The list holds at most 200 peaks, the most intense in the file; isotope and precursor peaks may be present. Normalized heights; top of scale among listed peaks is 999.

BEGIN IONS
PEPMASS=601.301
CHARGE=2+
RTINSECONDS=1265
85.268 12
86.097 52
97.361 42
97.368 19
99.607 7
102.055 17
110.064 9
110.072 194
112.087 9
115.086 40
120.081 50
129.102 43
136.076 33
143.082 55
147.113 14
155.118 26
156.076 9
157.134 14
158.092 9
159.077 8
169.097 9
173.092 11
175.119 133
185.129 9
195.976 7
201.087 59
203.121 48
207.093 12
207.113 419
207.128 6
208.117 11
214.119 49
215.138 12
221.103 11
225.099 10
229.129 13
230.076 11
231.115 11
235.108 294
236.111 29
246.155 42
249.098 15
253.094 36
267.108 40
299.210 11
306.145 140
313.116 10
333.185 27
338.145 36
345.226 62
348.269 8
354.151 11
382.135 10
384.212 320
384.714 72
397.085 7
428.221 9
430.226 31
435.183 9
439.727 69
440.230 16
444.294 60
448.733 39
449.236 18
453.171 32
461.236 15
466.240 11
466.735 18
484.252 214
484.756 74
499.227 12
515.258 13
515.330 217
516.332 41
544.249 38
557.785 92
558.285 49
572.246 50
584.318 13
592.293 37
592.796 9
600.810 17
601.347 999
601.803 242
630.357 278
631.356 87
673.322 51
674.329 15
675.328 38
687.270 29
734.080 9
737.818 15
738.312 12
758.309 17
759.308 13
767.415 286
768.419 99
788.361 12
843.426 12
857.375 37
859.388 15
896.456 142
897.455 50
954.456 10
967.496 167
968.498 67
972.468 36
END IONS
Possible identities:
  SFAEHDAVVAR, high
Elemental formula: C52H80N16O17
Share of listed intensity explained: 66%
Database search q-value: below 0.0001
Protein's organism: Paracoccus denitrificans
Precursor neutral mass: 1200.587 Da
Fragment matches: 207.113 is a2; 384.212 is y7^2; 235.108 is b2; 767.415 is y7; 630.357 is y6; 515.330 is y5; 484.252 is y9^2; 110.072 is imm H; 967.496 is y9; 896.456 is y8; 306.145 is b3; 175.119 is y1; 768.419 is y7 M+1; 557.785 is y10^2; 631.356 is y6 M+1; 484.756 is y9^2 M+1; 384.714 is y7^2 M+1; 439.727 is y8-H2O^2; 968.498 is y9 M+1; 345.226 is y3; 444.294 is y4; 201.087 is int(AE); 897.455 is y8 M+1; 572.246 is b5; 120.081 is imm F; 558.285 is y10^2 M+1; 246.155 is y2; 516.332 is y5 M+1; 267.108 is int(EH); 448.733 is y8^2; 544.249 is a5; 857.375 is b8; 592.293 is prec-H2O^2; 253.094 is int(HD); 338.145 is int(AEH); 453.171 is int(AEHD); 236.111 is b2 M+1; 687.270 is b6; 449.236 is y8^2 M+1; 758.309 is b7; 102.055 is imm E; 440.230 is y8-H2O^2 M+1; 249.098 is int(EH-H2O); 229.129 is y2-NH3; 759.308 is b7 M+1; 208.117 is a2 M+1; 173.092 is int(AE-CO); 225.099 is int(HD-CO); 382.135 is int(EHD); 112.087 is imm R-NH3; 592.796 is prec-H2O^2 M+1; 435.183 is b4; 158.092 is y1-NH3
Probably mixed in: AAALYAENHADPQDGTR [z=3] - 143.082 is b2; 214.119 is b3; 333.185 is y3; 673.322 is y6; 859.388 is y8

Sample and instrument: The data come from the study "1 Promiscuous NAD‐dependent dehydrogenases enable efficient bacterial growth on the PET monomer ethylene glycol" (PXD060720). Sample species: Paracoccus denitrificans SD1. Experimental condition: material: cells. Proteins were proteolysed with trypsin. Which instrument and fragmentation? Orbitrap Exploris 480 and HCD.